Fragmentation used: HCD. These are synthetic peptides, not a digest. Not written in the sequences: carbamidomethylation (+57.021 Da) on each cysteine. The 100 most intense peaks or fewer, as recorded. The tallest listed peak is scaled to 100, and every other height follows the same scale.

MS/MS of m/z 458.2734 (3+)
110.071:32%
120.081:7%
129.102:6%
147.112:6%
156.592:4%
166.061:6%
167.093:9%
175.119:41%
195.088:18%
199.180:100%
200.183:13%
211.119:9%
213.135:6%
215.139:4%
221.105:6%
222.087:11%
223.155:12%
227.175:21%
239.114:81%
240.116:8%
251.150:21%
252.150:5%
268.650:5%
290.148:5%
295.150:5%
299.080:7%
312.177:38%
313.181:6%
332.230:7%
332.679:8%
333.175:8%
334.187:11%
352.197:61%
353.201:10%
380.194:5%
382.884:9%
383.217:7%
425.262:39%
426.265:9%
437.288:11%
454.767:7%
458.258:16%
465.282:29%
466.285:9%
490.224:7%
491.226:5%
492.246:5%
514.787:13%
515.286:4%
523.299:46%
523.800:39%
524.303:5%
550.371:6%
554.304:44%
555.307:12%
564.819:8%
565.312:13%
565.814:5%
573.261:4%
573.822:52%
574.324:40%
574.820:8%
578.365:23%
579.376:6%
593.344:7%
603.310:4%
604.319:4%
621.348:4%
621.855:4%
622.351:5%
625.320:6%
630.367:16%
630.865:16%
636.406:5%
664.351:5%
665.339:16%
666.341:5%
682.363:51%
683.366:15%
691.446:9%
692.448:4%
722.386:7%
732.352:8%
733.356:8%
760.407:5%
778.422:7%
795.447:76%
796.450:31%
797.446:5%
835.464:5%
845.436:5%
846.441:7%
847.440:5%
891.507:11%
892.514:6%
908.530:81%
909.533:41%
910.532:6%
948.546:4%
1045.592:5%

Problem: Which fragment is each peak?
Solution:
  175.119 y1 +R
  312.177 y2 +H
  156.592 y2^2+
  425.262 y3 +L
  213.135 y3^2+
  554.304 y4 +E
  682.363 y5 +Q
  795.447 y6 +L
  908.530 y7 +L
  454.767 y7^2+
  1045.592 y8 +H
  523.299 y8^2+
  573.822 y9^2+ +T
  382.884 y9^3+
  630.367 y10^2+ +I
  227.175 b2 +LI
  465.282 b4 +TH
  578.365 b5 +L
  691.446 b6 +L
  948.546 b8 +QE
  295.150 y2-NH3
  268.650 y4-H2O^2+
  664.351 y5-H2O
  665.339 y5-NH3
  332.679 y5-H2O^2+
  333.175 y5-NH3^2+
  778.422 y6-NH3
  891.507 y7-NH3
  514.787 y8-NH3^2+
  564.819 y9-H2O^2+
  565.312 y9-NH3^2+
  621.855 y10-NH3^2+
  199.180 a2
  437.288 a4
  550.371 a5
  211.119 int TH-CO
  215.139 int IT
  221.105 int TH-H2O
  223.155 int HL-CO
  239.114 int TH
  251.150 int HL
  334.187 int ITH-H2O
  352.197 int ITH
  380.194 int ELH
  110.071 immonium H
  200.183 a2 13C
  240.116 int TH 13C
  313.181 y2 13C
  353.201 int ITH 13C
  383.217 y9^3+ 13C
  426.265 y3 13C
  466.285 b4 13C
  515.286 y8-NH3^2+ 13C
  523.800 y8^2+ 13C
  524.303 y8^2+ 13C2
  555.307 y4 13C
  565.814 y9-NH3^2+ 13C
  574.324 y9^2+ 13C
  574.820 y9^2+ 13C2
  622.351 y10-NH3^2+ 13C
  630.865 y10^2+ 13C
  666.341 y5-NH3 13C
  683.366 y5 13C
  692.448 b6 13C
  796.450 y6 13C
  797.446 y6 13C2
  892.514 y7-NH3 13C
  909.533 y7 13C
  910.532 y7 13C2

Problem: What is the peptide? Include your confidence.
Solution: LITHLLQELHR
ID confidence: 99%